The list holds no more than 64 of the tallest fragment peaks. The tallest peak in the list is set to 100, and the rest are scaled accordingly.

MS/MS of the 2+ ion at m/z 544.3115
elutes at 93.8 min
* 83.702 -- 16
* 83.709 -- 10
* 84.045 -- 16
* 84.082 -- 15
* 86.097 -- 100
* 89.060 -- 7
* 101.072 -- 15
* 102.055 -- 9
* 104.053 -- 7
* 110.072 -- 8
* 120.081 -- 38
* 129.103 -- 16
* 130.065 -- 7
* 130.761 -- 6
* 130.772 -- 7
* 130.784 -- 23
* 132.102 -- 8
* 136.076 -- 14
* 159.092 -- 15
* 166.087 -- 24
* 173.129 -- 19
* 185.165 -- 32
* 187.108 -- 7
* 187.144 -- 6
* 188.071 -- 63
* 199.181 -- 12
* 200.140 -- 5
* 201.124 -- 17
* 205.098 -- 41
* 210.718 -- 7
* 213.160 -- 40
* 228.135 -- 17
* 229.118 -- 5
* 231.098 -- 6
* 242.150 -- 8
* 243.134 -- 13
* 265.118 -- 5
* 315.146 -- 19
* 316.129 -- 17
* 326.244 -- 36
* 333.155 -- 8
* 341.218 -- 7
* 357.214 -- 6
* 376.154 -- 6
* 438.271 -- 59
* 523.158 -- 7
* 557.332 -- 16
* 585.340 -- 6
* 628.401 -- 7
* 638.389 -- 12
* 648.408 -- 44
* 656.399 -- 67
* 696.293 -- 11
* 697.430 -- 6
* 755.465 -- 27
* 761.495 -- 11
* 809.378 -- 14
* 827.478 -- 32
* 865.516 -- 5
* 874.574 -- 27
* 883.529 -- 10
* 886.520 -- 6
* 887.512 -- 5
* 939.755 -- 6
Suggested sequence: KEVSLVVQW
Match confidence: 0.99
Explained intensity: 35%
Backbone bonds with an ion: 5 of 8
Protein: TBC1 domain family member 9B (TBC1D9B, Q66K14)
Position in protein: 191-199
Species: Homo sapiens
Measured neutral mass: 1086.608 Da
Order not shown by the fragments: K1-V3, S4-L5
Peaks accounted for:
84.045	imm E-H2O
84.082	imm K-NH3
86.097	imm L/I
101.072	imm Q
102.055	imm E
159.092	imm W
205.098	y1+
315.146	y2-H2O+
316.129	y2-NH3+
333.155	y2+
357.214	b3+
557.332	b5+
628.401	a6+
638.389	b6-H2O+
656.399	b6+
755.465	b7+
865.516	b8-H2O+
883.529	b8+

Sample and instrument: The sample was taken from Homo sapiens. Sample details: material: xenograft tumor from NSG mouse; clinical group: acute myeloid leukemia; extract: MHC class I peptides. The samples were not digested with a protease. What were the spectra measured on? Q Exactive HF.